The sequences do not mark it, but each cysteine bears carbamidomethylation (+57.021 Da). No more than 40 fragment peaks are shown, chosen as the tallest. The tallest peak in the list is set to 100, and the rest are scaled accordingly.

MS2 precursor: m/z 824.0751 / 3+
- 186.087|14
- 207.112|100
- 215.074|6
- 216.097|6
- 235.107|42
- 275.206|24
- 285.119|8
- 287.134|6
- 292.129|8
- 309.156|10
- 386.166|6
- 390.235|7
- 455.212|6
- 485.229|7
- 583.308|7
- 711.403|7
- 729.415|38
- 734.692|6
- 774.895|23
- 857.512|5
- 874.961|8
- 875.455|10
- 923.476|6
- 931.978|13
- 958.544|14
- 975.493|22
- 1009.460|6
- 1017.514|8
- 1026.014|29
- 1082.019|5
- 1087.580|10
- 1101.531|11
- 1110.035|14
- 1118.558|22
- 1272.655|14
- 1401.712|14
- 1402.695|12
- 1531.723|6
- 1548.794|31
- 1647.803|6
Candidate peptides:
1. AYGQTSNTVFENAETKPLEDKK - very high, 99%
Modifications: none
Chemical formula: C107H168N28O39
Calculated mass: 2469.2023 Da
Precursor mass error: +0.5 ppm
Explained intensity: 84%
Bonds covered: 15 of 21
Source protein: ATP synthase subunit gamma (ASPBRDRAFT_52976, A0A1L9UTK2)
Protein's organism: Aspergillus brasiliensis
Precursor neutral mass: 2469.203 Da
Matched peaks: 186.087 [int. GQ]; 207.112 [a2]; 216.097 [int. NT]; 235.107 [b2]; 275.206 [y2]; 287.134 [int. GQT]; 292.129 [b3]; 390.235 [y3]; 455.212 [int. PLED]; 583.308 [int. PLEDK]; 711.403 [y6-H2O]; 729.415 [y6]; 774.895 [y13++]; 857.512 [y7]; 874.961 [y15++]; 923.476 [y16-NH3++]; 931.978 [y16++]; 958.544 [y8]; 975.493 [y17++]; 1017.514 [y18-NH3++]; 1026.014 [y18++]; 1087.580 [y9]; 1110.035 [y20-NH3++]; 1118.558 [y20++]; 1272.655 [y11]; 1401.712 [y12]; 1548.794 [y13]

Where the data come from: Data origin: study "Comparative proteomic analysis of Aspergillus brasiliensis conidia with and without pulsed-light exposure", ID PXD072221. The sample under study is from Aspergillus brasiliensis CBS 101740. Shotgun proteomics compared Aspergillus brasiliensis conidia exposed to a high-fluence pulsed-light treatment (xenon lamp) with untreated conidia, to assess molecular alterations such as oxidative damage. Four biological replicates per condition, label-free. Recorded for this sample: strain: CBS 101740; material: conidia; treatment: pulsed light; dose: 1.24 J/cm2. Digest: trypsin. Measurements were performed with Q Exactive HF as the instrument.